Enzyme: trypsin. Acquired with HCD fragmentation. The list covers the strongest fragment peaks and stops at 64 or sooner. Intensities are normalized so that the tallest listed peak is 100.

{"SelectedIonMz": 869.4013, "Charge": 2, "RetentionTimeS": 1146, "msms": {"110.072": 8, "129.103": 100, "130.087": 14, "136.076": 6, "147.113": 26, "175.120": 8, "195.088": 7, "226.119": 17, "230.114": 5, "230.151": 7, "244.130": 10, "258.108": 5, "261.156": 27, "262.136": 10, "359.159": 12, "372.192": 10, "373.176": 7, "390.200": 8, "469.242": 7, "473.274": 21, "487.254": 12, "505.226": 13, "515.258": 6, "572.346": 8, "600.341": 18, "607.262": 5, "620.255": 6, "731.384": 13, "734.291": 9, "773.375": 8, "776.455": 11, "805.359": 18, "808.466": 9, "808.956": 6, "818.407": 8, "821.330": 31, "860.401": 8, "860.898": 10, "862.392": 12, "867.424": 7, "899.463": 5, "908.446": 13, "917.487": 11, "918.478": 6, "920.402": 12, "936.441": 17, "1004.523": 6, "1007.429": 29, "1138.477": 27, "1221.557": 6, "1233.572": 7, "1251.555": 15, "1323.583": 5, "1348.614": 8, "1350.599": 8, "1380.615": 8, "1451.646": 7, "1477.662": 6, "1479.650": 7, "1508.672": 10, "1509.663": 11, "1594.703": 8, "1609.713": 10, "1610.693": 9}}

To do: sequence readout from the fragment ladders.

For the precursor at m/z 869.4013 in charge state 2+, the neutral mass is 1736.788 Da.

y fragments, read from the C-terminus, starting with one water and one proton (19.018):
y1 147.113: +128.095 = K
y2 261.156: +114.043 = N
y3 390.200: +129.044 = E
y4 505.226: +115.026 = D
y5 620.255: +115.029 = D
y6 734.291: +114.036 = N
y7 821.330: +87.039 = S
y8 920.402: +99.072 = V
y9 1007.429: +87.027 = S
y10 1138.477: +131.048 = M
y11 1251.555: +113.078 = L/I
y12 1380.615: +129.060 = E
y13 1451.646: +71.031 = A
y14 1508.672: +57.026 = G
y15 1609.713: +101.041 = T
Between the last y ion and the whole peptide (MH+): 128.08 = K

b series | from N-terminus | start H+ (1.007):
b2 230.151: +229.144 = perhaps K + T (order unknown)
b ion 487.254: +257.103 = perhaps A + W, or E + Q (order unknown)
b ion 600.341: +113.087 = L/I
b ion 731.384: +131.043 = M
b ion 818.407: +87.023 = S
b ion 917.487: +99.080 = V
b ion 1004.523: +87.036 = S
b ion 1348.614: +344.091 = a stretch that the mass alone does not identify
b ion 1477.662: +129.048 = E
From the last b ion to the whole peptide (MH+, less water): 242.12 = perhaps E + L/I, or K + N (order unknown)

For the matched peptide, KTGAEIMSVSNDDENK, the calculated mass is 1736.789 Da. The ladders do not distinguish L from I.

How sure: 99%
Interpreted peaks: 129.103 (y1-H2O), 130.087 (y1-NH3), 147.113 (y1), 230.114 (internal-TGA), 230.151 (b2), 244.130 (y2-NH3), 258.108 (internal-GAE), 261.156 (y2), 359.159 (internal-TGAE), 372.192 (y3-H2O), 373.176 (y3-NH3), 390.200 (y3), 469.242 (b5-H2O), 487.254 (b5), 505.226 (y4), 572.346 (a6), 600.341 (b6), 620.255 (y5), 731.384 (b7), 734.291 (y6), 805.359 (y15++), 818.407 (b8), 821.330 (y7), 860.401 (precursor-H2O++), 860.898 (precursor-NH3++), 899.463 (b9-H2O), 917.487 (b9), 920.402 (y8), 1004.523 (b10), 1007.429 (y9), 1138.477 (y10), 1233.572 (b12), 1251.555 (y11), 1348.614 (b13), 1380.615 (y12), 1451.646 (y13), 1477.662 (b14), 1508.672 (y14), 1509.663 (y14 iso1), 1609.713 (y15)